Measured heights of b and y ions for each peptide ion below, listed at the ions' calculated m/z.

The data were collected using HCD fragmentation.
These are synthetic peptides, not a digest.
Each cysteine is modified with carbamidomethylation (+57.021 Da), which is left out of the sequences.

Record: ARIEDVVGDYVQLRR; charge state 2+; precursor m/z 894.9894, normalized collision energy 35
- 175.119 <1.000> [y1]
- 228.146 <0.095> [b2]
- 470.272 <0.159> [b4]
- 585.299 <0.667> [b5]
- 602.844 <0.079> [y10^2]
- 684.367 <0.048> [b6]
- 783.436 <0.048> [b7]
- 807.934 <0.254> [b14^2]
- 834.494 <0.270> [y6]
- 840.457 <0.032> [b8]
- 949.521 <0.048> [y7]
- 955.484 <0.556> [b9]
- 1006.543 <0.032> [y8]
- 1105.611 <0.032> [y9]
- 1118.548 <0.048> [b10]
- 1204.680 <0.127> [y10]
- 1217.616 <0.048> [b11]
- 1319.707 <0.032> [y11]
- 1345.675 <0.048> [b12]
- 1458.759 <0.032> [b13]
- 1614.860 <0.111> [b14]

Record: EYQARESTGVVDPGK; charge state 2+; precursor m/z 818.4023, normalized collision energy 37
- 147.113 <0.160> [y1]
- 204.134 <0.330> [y2]
- 301.187 <1.000> [y3]
- 416.214 <0.050> [y4]
- 421.172 <0.020> [b3]
- 515.282 <0.010> [y5]
- 648.310 <0.020> [b5]
- 777.353 <0.010> [b6]
- 864.385 <0.010> [b7]
- 1022.454 <0.070> [b9]
- 1121.522 <0.090> [b10]
- 1220.591 <0.050> [b11]
- 1335.618 <0.400> [b12]

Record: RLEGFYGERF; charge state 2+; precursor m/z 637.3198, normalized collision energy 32
- 166.086 <1.000> [y1]
- 270.192 <0.070> [b2]
- 322.187 <0.350> [y2]
- 336.161 <0.040> [y5^2]
- 399.235 <0.320> [b3]
- 456.257 <0.070> [b4]
- 508.251 <0.070> [y4]
- 554.780 <0.440> [b9^2]
- 603.325 <0.290> [b5]
- 671.315 <0.100> [y5]
- 766.388 <0.280> [b6]
- 823.410 <0.260> [b7]
- 875.405 <0.370> [y7]
- 952.452 <0.480> [b8]
- 1004.447 <0.210> [y8]
- 1117.531 <0.210> [y9]

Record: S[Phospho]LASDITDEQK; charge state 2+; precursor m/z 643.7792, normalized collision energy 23
- 147.113 <0.060> [y1]
- 275.171 <0.040> [y2]
- 281.090 <0.190> [b2]
- 352.127 <0.330> [b3]
- 404.214 <0.050> [y3]
- 439.159 <0.040> [b4]
- 503.738 <0.120> [y9^2]
- 519.241 <0.130> [y4]
- 554.186 <0.040> [b5]
- 620.289 <0.320> [y5]
- 733.373 <0.190> [y6]
- 848.400 <0.260> [y7]
- 935.432 <1.000> [y8]
- 1006.469 <0.470> [y9]

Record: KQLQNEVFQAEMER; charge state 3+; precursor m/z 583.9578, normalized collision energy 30
- 175.119 <0.280> [y1]
- 257.161 <0.030> [b2]
- 304.162 <0.080> [y2]
- 306.677 <0.020> [b5^2]
- 370.245 <0.070> [b3]
- 371.198 <0.270> [b6^2]
- 382.174 <0.030> [y6^2]
- 420.732 <0.030> [b7^2]
- 435.202 <0.200> [y3]
- 455.708 <0.100> [y7^2]
- 498.303 <0.100> [b4]
- 558.296 <0.070> [b9^2]
- 564.245 <0.430> [y4]
- 593.814 <0.050> [b10^2]
- 612.346 <0.160> [b5]
- 635.282 <1.000> [y5]
- 741.389 <0.570> [b6]
- 763.340 <0.560> [y6]
- 811.386 <0.050> [y13^2]
- 840.457 <0.490> [b7]
- 910.409 <0.630> [y7]
- 987.526 <0.110> [b8]
- 1009.477 <0.080> [y8]

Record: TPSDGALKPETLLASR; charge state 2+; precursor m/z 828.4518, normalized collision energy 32
- 175.119 <0.050> [y1]
- 199.108 <0.060> [b2]
- 262.151 <0.020> [y2]
- 286.140 <0.020> [b3]
- 333.188 <0.030> [y3]
- 401.167 <0.060> [b4]
- 446.272 <0.030> [y4]
- 458.188 <0.020> [b5]
- 507.801 <0.040> [y9^2]
- 529.225 <0.130> [b6]
- 559.356 <0.020> [y5]
- 628.372 <0.160> [y12^2]
- 642.309 <0.110> [b7]
- 660.404 <0.050> [y6]
- 685.886 <0.050> [y13^2]
- 729.402 <0.080> [y14^2]
- 770.404 <0.070> [b8]
- 777.928 <0.220> [y15^2]
- 789.446 <0.020> [y7]
- 886.499 <1.000> [y8]
- 1014.594 <0.270> [y9]
- 1127.678 <0.160> [y10]
- 1198.715 <0.040> [y11]
- 1255.737 <0.080> [y12]
- 1370.764 <0.030> [y13]
- 1457.796 <0.080> [y14]

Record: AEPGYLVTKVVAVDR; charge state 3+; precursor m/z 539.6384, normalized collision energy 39
- 175.119 <0.630> [y1]
- 201.087 <0.390> [b2]
- 290.146 <0.180> [y2]
- 389.214 <0.180> [y3]
- 393.745 <0.060> [y7^2]
- 444.269 <0.070> [y8^2]
- 460.251 <0.650> [y4]
- 493.803 <0.060> [y9^2]
- 550.345 <0.080> [y10^2]
- 559.320 <1.000> [y5]
- 631.877 <0.030> [y11^2]
- 658.388 <0.710> [y6]
- 660.388 <0.150> [y12^2]
- 708.914 <0.110> [y13^2]
- 786.483 <0.320> [y7]
- 887.531 <0.760> [y8]
- 986.599 <0.430> [y9]
- 1099.683 <0.120> [y10]
- 1262.747 <0.020> [y11]
- 1319.768 <0.040> [y12]